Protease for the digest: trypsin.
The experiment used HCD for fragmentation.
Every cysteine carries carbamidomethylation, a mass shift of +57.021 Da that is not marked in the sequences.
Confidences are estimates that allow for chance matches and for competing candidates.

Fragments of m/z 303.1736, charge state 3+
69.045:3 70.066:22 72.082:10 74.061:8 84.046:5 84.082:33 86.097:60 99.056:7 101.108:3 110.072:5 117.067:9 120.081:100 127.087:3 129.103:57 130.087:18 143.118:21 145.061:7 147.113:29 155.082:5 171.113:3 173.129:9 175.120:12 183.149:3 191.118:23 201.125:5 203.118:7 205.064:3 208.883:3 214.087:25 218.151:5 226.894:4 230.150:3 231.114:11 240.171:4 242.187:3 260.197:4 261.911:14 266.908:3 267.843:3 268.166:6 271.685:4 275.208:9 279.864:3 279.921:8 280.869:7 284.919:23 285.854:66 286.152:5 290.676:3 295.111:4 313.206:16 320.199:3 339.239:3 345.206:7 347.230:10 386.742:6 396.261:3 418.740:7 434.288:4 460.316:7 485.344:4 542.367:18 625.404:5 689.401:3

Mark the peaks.
y1 +K (147.113); y1²⁺ (74.061); y2 +K (275.208); y4 +PL (485.344); y5 +G (542.367); y5²⁺ (271.685); y6 +M(ox) (689.401); y6²⁺ (345.206); y7²⁺ +F (418.740); y1-H2O (129.103); y1-NH3 (130.087); y6-CH4SO (625.404); y6-CH4SO²⁺ (313.206); y7-CH4SO²⁺ (386.742); a2 (191.118); internal-GPL (268.166); internal-PLK (339.239); internal-GPLK (396.261); imm(P) (70.066); imm(K-NH3) (84.082); imm(L/I) (86.097); imm(K) (101.108); imm(F) (120.081)

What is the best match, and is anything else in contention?
AFM(ox)GPLKK
Confidence in the match: confident, 99%

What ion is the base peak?
Peak m/z 120.081 -> imm(F): the immonium ion of phenylalanine.

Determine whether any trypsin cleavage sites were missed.
Missed sites: 1, after K7.

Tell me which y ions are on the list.
y1, y2, y4, y5, y6 and y7.